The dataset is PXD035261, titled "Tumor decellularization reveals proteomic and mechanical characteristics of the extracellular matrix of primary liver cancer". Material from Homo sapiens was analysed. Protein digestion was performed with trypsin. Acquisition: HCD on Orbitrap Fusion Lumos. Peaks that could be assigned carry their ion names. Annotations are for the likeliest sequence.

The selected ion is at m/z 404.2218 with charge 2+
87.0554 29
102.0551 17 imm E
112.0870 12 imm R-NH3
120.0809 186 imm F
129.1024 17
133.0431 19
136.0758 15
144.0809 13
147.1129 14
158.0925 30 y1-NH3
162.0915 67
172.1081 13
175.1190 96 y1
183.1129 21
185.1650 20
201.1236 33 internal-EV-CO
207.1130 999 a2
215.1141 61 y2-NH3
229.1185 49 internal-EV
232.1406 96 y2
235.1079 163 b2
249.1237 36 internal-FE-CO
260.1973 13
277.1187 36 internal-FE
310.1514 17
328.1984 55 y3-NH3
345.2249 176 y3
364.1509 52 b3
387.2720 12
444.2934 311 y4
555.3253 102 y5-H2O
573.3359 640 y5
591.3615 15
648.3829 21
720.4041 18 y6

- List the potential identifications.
  SFEVIGR - high, 99%

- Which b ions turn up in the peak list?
  b2 and b3.

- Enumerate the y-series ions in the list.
  y1, y2, y3, y4, y5 and y6.

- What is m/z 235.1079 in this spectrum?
  m/z 235.1079 is b2: the first 2 residues (SF), charge 1+.